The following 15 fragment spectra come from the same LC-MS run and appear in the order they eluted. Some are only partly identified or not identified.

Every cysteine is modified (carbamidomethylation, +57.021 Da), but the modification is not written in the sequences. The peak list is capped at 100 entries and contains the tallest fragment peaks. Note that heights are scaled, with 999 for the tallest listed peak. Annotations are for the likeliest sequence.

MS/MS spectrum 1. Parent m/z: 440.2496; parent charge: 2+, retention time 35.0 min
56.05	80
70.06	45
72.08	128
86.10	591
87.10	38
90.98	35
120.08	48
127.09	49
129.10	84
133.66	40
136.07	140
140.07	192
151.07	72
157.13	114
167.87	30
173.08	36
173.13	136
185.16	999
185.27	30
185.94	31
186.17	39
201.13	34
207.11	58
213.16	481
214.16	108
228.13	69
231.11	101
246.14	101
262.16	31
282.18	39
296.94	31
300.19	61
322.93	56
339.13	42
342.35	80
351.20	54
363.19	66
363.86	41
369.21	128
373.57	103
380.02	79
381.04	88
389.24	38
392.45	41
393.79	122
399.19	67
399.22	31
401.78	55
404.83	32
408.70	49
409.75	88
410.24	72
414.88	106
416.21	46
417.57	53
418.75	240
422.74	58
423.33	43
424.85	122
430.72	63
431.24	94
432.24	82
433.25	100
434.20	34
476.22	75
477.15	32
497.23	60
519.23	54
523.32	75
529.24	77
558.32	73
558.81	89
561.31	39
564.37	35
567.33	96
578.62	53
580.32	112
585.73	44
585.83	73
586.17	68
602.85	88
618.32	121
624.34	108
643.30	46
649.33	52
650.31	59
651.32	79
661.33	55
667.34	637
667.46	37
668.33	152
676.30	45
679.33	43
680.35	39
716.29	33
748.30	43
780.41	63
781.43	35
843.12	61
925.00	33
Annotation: [(72.08, "imm V"), (86.10, "imm L/I"), (120.08, "imm F"), (129.10, "y1-H2O"), (185.16, "a2"), (213.16, "b2"), (300.19, "b3"), (416.21, "y3-NH3"), (431.24, "precursor-H2O(2+)"), (433.25, "y3"), (580.32, "y4"), (649.33, "y5-H2O"), (650.31, "y5-NH3"), (667.34, "y5"), (780.41, "y6")]
Proposed peptide: VISFDK[Carbamyl]K
Reliability: leaning
Could also be: VISFDKK[Carbamyl] - doubtful
Too few site-determining ions to place the modification firmly.
Precursor neutral mass: 878.485 Da

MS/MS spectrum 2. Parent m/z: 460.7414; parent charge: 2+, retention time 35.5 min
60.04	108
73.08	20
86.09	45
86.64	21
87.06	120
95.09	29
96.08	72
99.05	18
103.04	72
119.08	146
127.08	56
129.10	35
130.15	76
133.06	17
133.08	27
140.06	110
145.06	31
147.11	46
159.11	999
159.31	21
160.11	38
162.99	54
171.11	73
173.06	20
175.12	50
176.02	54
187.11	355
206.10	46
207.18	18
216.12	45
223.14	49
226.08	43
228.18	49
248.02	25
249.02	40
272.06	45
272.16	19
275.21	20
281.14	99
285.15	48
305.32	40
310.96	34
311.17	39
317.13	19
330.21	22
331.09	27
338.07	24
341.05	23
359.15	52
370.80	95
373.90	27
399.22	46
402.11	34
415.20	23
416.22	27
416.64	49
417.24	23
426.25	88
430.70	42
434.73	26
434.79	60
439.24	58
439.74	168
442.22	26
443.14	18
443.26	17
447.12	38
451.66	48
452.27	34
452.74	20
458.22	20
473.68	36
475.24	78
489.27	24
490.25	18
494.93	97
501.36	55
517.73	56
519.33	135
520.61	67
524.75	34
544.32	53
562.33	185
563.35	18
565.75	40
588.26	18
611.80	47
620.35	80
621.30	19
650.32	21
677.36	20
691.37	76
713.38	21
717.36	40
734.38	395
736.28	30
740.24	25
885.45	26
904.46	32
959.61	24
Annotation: [(60.04, "a1"), (147.11, "y1"), (159.11, "a2"), (187.11, "b2"), (359.15, "b4"), (417.24, "y7(2+)"), (544.32, "y4-H2O"), (562.33, "y4"), (677.36, "y5"), (717.36, "y6-NH3"), (734.38, "y6")]
Proposed peptide: SVGDPFK[Carbamyl]K
Reliability: fairly confident
Could also be: none
Intensity explained: 36% | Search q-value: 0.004 | Precursor neutral mass: 919.468 Da | Order not fixed by the main ion series: P5-K7

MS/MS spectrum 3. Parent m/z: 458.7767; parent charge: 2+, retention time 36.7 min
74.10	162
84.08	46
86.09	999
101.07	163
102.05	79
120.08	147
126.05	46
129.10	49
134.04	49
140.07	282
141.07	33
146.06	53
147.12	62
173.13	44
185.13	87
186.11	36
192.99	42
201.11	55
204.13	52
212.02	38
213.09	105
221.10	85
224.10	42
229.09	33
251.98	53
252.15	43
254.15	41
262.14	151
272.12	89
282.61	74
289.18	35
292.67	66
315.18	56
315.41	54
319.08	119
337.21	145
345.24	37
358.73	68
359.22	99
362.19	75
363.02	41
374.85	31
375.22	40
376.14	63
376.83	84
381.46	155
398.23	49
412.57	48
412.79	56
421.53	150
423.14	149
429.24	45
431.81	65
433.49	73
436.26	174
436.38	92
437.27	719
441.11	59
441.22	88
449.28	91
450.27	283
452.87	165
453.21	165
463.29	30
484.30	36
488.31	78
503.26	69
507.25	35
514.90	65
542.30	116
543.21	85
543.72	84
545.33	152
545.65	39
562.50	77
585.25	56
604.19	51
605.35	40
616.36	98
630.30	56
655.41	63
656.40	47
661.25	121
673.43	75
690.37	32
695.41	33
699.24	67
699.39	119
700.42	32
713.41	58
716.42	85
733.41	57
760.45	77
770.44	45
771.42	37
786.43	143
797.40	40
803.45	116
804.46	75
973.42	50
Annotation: [(86.09, "imm L/I"), (129.10, "a1"), (147.12, "y1"), (262.14, "y2"), (337.21, "y6(2+)"), (375.22, "y3"), (429.24, "b4"), (450.27, "precursor-NH3(2+)"), (488.31, "y4"), (545.33, "y5"), (655.41, "b6"), (656.40, "y6-NH3"), (673.43, "y6"), (760.45, "y7"), (770.44, "b7")]
Proposed peptide: [Carbamyl]-ISKGLLDK
Reliability: leaning
Could also be: none
Precursor neutral mass: 915.539 Da

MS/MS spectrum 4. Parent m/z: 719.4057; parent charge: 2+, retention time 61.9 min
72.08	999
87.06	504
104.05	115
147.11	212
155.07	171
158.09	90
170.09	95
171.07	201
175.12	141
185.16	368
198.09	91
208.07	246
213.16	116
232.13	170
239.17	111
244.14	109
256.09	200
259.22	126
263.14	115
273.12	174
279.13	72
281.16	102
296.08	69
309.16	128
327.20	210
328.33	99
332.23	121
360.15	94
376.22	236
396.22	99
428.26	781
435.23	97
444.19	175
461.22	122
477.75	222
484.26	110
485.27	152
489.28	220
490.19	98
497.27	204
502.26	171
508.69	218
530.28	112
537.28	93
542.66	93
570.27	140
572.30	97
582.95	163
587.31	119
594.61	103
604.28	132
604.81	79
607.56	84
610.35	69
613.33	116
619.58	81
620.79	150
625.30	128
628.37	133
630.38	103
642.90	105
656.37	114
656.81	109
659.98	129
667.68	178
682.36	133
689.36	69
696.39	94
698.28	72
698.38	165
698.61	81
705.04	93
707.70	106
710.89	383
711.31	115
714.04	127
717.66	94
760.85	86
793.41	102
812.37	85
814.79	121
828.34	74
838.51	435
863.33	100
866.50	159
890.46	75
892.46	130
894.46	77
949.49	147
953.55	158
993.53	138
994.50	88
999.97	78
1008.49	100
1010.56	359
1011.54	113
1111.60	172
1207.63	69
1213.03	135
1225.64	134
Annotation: [(72.08, "imm V"), (175.12, "y1"), (213.16, "b2"), (273.12, "internal NTG"), (327.20, "b3"), (428.26, "b4"), (485.27, "b5"), (497.27, "y10-NH3(2+)"), (604.81, "y12-NH3(2+)"), (613.33, "y12(2+)"), (628.37, "y6"), (710.89, "precursor-NH3(2+)"), (793.41, "b8-NH3"), (838.51, "y8"), (894.46, "b9-NH3"), (953.55, "y9"), (993.53, "b10-NH3"), (1010.56, "b10"), (1111.60, "y11"), (1207.63, "y12-H2O"), (1225.64, "y12")]
Proposed peptide: VLNTGS[Formyl]PITVPVGR
Reliability: leaning
Could also be: VLNTGSPIT[Formyl]VPVGR - doubtful
Too few site-determining ions to place the modification firmly.
Precursor neutral mass: 1436.797 Da

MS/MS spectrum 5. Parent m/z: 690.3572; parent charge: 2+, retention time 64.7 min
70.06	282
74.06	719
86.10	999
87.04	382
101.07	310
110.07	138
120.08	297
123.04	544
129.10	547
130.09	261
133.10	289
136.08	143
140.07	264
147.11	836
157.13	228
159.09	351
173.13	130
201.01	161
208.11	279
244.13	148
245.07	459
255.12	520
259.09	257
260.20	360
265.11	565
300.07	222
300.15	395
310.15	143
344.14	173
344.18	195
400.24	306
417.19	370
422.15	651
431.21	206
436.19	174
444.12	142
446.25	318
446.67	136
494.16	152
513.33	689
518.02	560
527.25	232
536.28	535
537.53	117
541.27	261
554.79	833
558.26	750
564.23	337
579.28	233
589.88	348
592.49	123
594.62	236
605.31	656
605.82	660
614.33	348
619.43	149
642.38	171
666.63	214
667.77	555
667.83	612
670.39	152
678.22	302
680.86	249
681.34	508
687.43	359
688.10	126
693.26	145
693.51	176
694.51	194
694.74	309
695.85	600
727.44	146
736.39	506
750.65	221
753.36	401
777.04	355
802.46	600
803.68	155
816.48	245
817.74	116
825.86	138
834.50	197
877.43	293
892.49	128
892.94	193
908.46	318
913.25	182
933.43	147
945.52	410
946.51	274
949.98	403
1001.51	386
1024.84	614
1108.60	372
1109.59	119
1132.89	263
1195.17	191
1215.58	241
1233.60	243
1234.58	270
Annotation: [(74.06, "imm T"), (86.10, "imm L/I"), (130.09, "y1-NH3"), (136.08, "imm Y"), (147.11, "y1"), (260.20, "y2"), (400.24, "y7-NH3(2+)"), (564.23, "b5"), (605.31, "y10(2+)"), (605.82, "y10(2+) 13C"), (681.34, "precursor-H2O(2+)"), (687.43, "y6"), (693.26, "b6"), (816.48, "y7"), (945.52, "y8"), (1108.60, "y9"), (1215.58, "b11-H2O"), (1233.60, "b11")]
Proposed peptide: [Formyl]-AATYEEIKDAIK
Reliability: leaning
Could also be: AAT[Formyl]YEEIKDAIK - doubtful
Too few site-determining ions to place the modification firmly.
Precursor neutral mass: 1378.700 Da

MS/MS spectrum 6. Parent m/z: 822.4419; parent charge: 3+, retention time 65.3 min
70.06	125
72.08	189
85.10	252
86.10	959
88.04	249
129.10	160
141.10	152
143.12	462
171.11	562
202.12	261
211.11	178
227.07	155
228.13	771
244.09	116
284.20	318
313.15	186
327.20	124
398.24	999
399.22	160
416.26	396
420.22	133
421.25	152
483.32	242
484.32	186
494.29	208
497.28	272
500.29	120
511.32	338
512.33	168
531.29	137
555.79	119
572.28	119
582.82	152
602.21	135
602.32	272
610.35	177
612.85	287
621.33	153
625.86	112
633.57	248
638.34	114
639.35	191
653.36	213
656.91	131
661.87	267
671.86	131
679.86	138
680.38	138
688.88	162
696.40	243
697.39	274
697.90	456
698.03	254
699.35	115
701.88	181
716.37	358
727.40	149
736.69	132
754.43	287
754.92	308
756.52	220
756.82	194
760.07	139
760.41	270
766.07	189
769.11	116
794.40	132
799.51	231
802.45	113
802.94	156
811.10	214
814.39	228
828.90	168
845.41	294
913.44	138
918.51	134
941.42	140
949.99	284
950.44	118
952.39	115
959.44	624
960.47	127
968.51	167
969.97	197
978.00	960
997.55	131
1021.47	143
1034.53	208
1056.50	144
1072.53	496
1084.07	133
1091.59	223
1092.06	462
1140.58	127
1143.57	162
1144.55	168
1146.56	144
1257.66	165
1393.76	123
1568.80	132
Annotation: -
Proposed peptide: no reliable match
Precursor neutral mass: 2464.304 Da

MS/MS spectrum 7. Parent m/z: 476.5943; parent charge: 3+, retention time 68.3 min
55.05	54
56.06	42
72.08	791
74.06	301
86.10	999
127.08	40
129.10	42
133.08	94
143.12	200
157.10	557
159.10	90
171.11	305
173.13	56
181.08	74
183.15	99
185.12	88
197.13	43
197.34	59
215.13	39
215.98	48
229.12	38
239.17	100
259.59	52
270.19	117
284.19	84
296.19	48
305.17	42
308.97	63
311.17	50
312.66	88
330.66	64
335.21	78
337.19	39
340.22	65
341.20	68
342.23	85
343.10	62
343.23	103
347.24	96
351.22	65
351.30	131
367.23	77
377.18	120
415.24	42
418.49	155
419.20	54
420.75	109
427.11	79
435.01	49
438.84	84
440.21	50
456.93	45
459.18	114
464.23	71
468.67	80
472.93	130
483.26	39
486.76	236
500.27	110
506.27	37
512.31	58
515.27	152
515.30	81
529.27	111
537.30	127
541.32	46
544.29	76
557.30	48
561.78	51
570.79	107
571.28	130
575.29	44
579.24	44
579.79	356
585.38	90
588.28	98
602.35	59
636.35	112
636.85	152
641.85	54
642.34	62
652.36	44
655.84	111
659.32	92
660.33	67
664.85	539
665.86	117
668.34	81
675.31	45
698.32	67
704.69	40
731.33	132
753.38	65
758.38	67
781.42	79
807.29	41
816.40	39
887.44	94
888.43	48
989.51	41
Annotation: [(72.08, "imm V"), (74.06, "imm T"), (86.10, "imm L/I"), (129.10, "a2"), (143.12, "internal GL-CO"), (157.10, "b2"), (171.11, "internal GL"), (270.19, "b3"), (486.76, "y8(2+)"), (506.27, "y9-H2O(2+)"), (515.27, "y9(2+)"), (570.79, "y10-H2O(2+)"), (571.28, "y10-NH3(2+)"), (579.79, "y10(2+)"), (588.28, "y4"), (636.35, "y11(2+)"), (636.85, "y11(2+) 13C"), (652.36, "b7-H2O"), (655.84, "y12-H2O(2+)"), (659.32, "y5"), (664.85, "y12(2+)"), (758.38, "y6")]
Proposed peptide: VGLT[Formyl]GLTVAEHFR
Reliability: leaning
Could also be: VGLTGLT[Formyl]VAEHFR - doubtful
Too few site-determining ions to place the modification firmly.
Precursor neutral mass: 1426.761 Da

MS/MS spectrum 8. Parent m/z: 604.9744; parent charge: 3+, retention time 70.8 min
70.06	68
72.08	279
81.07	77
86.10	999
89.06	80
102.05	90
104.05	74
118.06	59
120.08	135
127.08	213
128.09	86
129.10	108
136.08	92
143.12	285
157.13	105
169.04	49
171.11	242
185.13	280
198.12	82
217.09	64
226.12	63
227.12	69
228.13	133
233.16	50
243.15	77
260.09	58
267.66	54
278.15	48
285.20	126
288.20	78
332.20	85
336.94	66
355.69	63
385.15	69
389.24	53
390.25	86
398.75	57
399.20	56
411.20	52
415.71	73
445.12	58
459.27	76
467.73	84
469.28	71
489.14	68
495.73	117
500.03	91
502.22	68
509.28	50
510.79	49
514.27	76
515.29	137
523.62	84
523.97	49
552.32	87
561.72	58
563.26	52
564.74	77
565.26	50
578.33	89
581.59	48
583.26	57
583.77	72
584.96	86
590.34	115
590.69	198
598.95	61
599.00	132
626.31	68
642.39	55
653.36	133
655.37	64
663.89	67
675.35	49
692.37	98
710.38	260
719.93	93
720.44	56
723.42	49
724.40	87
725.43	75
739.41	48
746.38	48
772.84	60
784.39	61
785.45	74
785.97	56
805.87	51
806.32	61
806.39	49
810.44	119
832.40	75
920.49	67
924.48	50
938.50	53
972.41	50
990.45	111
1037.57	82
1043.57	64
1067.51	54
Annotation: [(86.10, "imm L/I"), (120.08, "imm F"), (136.08, "imm Y"), (157.13, "a2"), (185.13, "b2"), (267.66, "y4-H2O(2+)"), (288.20, "y2"), (332.20, "b3"), (355.69, "y6(2+)"), (389.24, "y3"), (495.73, "b8(2+)"), (552.32, "y4"), (653.36, "y5"), (675.35, "y11-H2O(2+)"), (692.37, "y6-H2O"), (710.38, "y6"), (746.38, "b6"), (806.39, "y13-NH3(2+)"), (920.49, "y8-H2O"), (938.50, "y8"), (990.45, "b8")]
Proposed peptide: AIFNK[Carbamyl]EEDIGTYTIR
Reliability: fairly confident
Could also be: none
Intensity explained: 32% | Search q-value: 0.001 | Precursor neutral mass: 1811.901 Da | Order not fixed by the main ion series: A1-I2, N4-E6, I14-R15

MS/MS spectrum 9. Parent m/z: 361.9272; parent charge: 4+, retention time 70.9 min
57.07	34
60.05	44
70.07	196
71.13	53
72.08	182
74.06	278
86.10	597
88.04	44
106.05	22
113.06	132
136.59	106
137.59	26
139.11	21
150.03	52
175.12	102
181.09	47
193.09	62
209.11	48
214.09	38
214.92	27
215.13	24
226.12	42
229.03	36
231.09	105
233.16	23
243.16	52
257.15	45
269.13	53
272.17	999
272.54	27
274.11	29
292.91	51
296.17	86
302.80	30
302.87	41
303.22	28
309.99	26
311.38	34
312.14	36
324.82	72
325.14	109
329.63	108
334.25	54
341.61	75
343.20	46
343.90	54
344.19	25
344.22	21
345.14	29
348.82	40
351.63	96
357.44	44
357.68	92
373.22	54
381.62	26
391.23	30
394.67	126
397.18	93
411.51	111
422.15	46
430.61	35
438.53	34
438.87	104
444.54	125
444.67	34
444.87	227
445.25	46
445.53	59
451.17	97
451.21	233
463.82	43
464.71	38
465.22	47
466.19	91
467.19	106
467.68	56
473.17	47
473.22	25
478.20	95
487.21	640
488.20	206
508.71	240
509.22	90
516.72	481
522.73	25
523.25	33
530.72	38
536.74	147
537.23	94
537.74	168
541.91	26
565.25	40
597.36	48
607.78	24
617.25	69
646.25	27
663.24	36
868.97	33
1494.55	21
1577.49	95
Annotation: -
Proposed peptide: not identified
Precursor neutral mass: 1443.680 Da

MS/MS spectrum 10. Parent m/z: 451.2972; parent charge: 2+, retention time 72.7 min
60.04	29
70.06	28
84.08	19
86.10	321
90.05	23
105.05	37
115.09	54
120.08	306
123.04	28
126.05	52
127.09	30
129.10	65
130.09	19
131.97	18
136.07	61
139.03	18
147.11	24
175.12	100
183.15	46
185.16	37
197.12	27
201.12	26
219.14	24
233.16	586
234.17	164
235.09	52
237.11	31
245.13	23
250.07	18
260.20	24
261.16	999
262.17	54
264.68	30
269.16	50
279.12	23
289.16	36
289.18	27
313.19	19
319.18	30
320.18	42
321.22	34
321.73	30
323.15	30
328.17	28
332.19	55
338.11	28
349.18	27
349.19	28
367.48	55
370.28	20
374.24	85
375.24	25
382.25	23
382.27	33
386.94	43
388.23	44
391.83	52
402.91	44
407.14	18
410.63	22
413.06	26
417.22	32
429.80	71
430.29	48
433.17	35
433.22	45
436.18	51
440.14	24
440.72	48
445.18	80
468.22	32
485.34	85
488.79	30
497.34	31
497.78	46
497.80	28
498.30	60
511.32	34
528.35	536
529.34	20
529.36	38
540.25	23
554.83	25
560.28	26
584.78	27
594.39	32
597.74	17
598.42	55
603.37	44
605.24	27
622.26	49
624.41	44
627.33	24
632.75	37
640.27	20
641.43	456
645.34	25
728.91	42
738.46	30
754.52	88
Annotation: [(70.06, "imm P"), (84.08, "imm K-NH3"), (86.10, "imm L/I"), (120.08, "imm F"), (129.10, "y1-H2O"), (130.09, "y1-NH3"), (233.16, "a2"), (260.20, "y2"), (261.16, "b2"), (264.68, "y4(2+)"), (313.19, "b5-NH3(2+)"), (321.22, "y5(2+)"), (374.24, "b3"), (511.32, "y4-NH3"), (528.35, "y4"), (624.41, "y5-NH3"), (641.43, "y5"), (738.46, "b6-NH3"), (754.52, "y6")]
Proposed peptide: FLLPK[Carbamyl]LK
Reliability: fairly confident
Could also be: none
Intensity explained: 55% | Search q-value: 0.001 | Precursor neutral mass: 900.580 Da | Order not fixed by the main ion series: P4-K5, L6-K7

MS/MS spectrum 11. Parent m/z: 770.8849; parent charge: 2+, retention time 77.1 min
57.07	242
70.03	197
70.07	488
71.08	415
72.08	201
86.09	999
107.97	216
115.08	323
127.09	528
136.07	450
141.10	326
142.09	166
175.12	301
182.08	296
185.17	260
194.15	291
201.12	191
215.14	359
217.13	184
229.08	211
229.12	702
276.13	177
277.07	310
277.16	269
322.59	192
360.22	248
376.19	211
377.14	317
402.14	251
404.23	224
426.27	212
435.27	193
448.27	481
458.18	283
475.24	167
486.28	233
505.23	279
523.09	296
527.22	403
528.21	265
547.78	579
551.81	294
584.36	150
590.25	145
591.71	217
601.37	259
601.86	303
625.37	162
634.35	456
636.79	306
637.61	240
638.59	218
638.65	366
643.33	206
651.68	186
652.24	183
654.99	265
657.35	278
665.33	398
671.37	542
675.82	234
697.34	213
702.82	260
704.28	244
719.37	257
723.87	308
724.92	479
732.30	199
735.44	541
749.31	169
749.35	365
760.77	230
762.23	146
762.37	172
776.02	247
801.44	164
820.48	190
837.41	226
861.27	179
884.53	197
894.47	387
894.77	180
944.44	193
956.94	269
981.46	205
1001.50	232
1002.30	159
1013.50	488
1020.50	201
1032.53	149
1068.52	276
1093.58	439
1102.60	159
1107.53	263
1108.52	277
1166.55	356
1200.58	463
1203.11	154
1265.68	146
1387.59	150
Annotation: [(70.07, "imm P"), (72.08, "imm V"), (86.09, "imm L/I"), (175.12, "y1"), (201.12, "a2"), (229.12, "b2"), (376.19, "b3"), (584.36, "y5"), (671.37, "y6"), (704.28, "b7-H2O"), (801.44, "y7-NH3"), (1020.50, "y9"), (1107.53, "y10"), (1108.52, "y10 13C")]
Proposed peptide: DLFGSDSFSVNPVR as its M+1 isotope
Reliability: tentative
Could also be: none
Precursor neutral mass: 1539.755 Da (M+1 peak)

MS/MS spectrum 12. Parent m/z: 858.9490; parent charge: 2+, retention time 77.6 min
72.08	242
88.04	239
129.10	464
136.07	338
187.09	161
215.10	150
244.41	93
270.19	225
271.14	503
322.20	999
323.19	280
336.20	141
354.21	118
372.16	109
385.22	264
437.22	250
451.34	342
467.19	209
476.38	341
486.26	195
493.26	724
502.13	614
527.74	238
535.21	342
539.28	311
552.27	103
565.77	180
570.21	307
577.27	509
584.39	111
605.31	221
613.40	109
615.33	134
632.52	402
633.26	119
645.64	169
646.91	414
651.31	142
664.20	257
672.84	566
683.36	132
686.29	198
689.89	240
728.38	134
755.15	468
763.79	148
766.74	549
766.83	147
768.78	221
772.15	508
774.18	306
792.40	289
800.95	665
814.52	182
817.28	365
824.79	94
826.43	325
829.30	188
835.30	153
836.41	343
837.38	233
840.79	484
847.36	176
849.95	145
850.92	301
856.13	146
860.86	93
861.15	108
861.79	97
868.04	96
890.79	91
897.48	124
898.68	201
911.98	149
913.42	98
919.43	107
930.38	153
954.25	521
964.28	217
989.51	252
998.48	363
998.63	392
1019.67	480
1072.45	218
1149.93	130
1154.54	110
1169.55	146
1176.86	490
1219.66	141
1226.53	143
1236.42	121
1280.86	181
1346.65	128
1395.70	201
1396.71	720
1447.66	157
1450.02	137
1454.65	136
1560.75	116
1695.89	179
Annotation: -
Proposed peptide: unidentified
Precursor neutral mass: 1715.883 Da

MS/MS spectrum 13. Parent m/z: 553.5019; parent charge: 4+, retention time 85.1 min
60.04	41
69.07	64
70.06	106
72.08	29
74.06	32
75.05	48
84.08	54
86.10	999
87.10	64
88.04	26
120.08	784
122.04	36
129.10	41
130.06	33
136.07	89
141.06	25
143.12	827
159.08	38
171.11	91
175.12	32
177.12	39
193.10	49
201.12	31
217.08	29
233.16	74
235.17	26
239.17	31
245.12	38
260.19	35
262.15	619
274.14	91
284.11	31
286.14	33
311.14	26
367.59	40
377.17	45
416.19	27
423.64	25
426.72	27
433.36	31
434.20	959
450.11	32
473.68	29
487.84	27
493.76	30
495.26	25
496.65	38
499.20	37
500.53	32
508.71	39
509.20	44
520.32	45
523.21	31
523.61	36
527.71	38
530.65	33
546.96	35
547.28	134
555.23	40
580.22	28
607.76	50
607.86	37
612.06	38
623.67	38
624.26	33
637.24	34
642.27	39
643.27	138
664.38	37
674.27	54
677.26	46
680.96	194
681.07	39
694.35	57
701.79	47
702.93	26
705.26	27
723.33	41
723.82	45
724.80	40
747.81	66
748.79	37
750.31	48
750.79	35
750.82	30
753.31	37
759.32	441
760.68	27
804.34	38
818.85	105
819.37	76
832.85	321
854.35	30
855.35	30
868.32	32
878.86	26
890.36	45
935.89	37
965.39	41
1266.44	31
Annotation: [(60.04, "imm S"), (72.08, "imm V"), (74.06, "imm T"), (86.10, "imm L/I"), (87.10, "imm L/I 13C"), (120.08, "imm F"), (136.07, "imm Y"), (143.12, "a2"), (171.11, "b2"), (175.12, "y1"), (245.12, "y2-NH3"), (262.15, "y2"), (274.14, "y5(2+)"), (377.17, "y3"), (416.19, "y4-H2O"), (434.20, "y4"), (509.20, "y9-H2O(2+)"), (547.28, "y5"), (694.35, "y6"), (854.35, "y15(2+)"), (935.89, "y16(2+)")]
Proposed peptide: GILGYTEEDVVSTDFIGDSR, carrying a potassium ion in place of a proton (+37.956 Da) at an undetermined site
Reliability: tentative
Could also be: none
Precursor neutral mass: 2209.978 Da

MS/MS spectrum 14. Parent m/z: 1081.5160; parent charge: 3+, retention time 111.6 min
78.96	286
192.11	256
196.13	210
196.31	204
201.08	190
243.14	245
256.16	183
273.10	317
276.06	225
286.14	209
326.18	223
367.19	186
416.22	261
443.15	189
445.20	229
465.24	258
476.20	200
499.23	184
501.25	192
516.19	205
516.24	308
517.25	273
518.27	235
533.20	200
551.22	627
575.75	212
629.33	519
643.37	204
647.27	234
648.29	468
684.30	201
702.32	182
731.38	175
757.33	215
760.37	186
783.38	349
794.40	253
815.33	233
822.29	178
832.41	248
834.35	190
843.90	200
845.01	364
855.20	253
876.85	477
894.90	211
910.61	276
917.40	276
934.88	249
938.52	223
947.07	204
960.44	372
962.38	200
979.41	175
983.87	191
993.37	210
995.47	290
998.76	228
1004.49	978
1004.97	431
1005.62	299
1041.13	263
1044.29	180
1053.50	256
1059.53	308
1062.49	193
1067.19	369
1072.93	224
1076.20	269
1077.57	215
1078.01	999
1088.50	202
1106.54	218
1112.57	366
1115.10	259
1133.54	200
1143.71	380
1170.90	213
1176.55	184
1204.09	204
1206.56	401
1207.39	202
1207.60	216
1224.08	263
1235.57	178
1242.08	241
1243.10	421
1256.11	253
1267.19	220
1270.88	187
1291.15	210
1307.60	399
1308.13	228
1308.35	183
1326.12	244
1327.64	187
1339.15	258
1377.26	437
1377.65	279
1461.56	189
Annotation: [(256.16, "b3"), (416.22, "y4-NH3"), (516.24, "b5"), (629.33, "b6"), (760.37, "b7"), (917.40, "y8"), (960.44, "b9"), (995.47, "y19-H2O(2+)"), (1004.49, "y19(2+)"), (1078.01, "y20(2+)"), (1088.50, "b10"), (1133.54, "y21-NH3(2+)"), (1206.56, "y22(2+)"), (1235.57, "b11"), (1242.08, "y23(2+)"), (1307.60, "y24(2+)"), (1327.64, "y12-NH3")]
Proposed peptide: LAAMEIMAEQFPGAFAGYSLQVMESHQASK
Reliability: fairly confident
Could also be: none
Intensity explained: 23% | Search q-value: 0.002 | Precursor neutral mass: 3241.526 Da | Order not fixed by the main ion series: L1-A3, M4-E5, P12-V22, M23-K30

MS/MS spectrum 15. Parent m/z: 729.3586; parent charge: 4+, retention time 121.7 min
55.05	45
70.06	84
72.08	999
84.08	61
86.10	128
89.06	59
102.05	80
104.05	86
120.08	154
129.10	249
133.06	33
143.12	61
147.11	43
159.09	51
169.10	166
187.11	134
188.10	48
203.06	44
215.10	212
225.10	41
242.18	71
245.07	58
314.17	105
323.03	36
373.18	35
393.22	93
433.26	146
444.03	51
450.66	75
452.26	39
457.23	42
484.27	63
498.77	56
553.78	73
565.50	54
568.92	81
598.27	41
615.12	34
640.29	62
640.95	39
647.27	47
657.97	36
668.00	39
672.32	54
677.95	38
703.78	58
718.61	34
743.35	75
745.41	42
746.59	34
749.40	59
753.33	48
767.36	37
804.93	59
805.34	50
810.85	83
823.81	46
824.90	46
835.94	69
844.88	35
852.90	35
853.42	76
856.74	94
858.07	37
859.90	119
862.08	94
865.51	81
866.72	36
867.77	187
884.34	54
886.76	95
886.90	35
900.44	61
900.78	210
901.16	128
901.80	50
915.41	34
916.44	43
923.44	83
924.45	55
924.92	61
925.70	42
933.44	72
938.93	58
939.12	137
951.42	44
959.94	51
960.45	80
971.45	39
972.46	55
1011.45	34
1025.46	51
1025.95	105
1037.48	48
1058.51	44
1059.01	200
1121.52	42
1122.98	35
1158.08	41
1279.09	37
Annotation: [(70.06, "imm P"), (72.08, "imm V"), (84.08, "imm K-NH3"), (86.10, "imm L/I"), (102.05, "imm E"), (104.05, "imm M"), (120.08, "imm F"), (147.11, "y1"), (159.09, "imm W"), (187.11, "a2"), (215.10, "b2"), (245.07, "internal DE"), (314.17, "b3"), (433.26, "y7(2+)"), (457.23, "internal VDEL"), (824.90, "y13(2+)"), (859.90, "b15(2+)"), (865.51, "y7"), (867.77, "y22(3+)"), (900.78, "y23(3+)"), (915.41, "b16-H2O(2+)"), (924.92, "y15(2+)"), (939.12, "y24(3+)"), (951.42, "b17-NH3(2+)"), (959.94, "b17(2+)"), (960.45, "y16(2+)"), (1025.46, "b18(2+)"), (1058.51, "y18(2+)")]
Proposed peptide: VDVDELKPVAAEWEVEAMPTFLFLK with a calcium ion in place of two protons (+37.947 Da); the site is not settled
Reliability: tentative
Could also be: none
Precursor neutral mass: 2913.405 Da

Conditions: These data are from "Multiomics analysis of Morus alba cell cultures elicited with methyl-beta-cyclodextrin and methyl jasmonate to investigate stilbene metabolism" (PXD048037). The sample was taken from Morus alba. Conditions of this sample: material: suspension culture cells; extract: total protein, phenol extraction, tryptic digest. The digesting enzyme was trypsin. The instrument in this experiment was 6550 iFunnel Q-TOF LC/MS; ions were fragmented by CID.